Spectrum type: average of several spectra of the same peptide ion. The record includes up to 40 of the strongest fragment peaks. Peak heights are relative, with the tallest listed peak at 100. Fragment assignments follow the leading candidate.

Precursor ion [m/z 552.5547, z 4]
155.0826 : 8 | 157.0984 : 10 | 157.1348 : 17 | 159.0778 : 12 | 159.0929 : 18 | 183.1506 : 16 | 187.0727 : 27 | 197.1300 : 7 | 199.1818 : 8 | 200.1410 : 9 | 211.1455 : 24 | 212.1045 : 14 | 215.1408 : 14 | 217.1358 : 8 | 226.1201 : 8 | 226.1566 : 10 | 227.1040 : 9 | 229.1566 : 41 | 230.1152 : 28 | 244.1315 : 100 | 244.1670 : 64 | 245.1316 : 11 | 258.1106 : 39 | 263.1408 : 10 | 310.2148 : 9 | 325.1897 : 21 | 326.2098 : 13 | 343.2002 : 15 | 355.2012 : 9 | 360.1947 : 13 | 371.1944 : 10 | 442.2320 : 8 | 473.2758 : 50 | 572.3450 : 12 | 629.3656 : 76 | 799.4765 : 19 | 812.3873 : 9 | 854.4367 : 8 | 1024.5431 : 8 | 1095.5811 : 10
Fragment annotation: 244.1670 -> y(2); 473.2758 -> y(4); 572.3450 -> y(5); 629.3656 -> y(6); 799.4765 -> y(8); 187.0727 -> b(2); 258.1106 -> b(3); 371.1944 -> b(4); 442.2320 -> b(5); 226.1566 -> y(2)-H2O; 355.2012 -> y(3)-NH3; 159.0778 -> a(2); 230.1152 -> a(3); 343.2002 -> a(4); 157.0984 -> GV internal; 226.1201 -> QP internal; 159.0929 -> Imm-W
Shortlist: {"ADALAGWVNHFLLGLGVTQPK": "90%"}
Modifications: none | Bond coverage: 9 of 20 | From protein: UPF0149 protein YgfB (ygfB, P0A8C4) | Residues whose order the peaks leave open: A1-D2, G6-L13, G14-L15, T18-Q19, P20-K21

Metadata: Sample: Escherichia coli. The peptide ions were fragmented by HCD.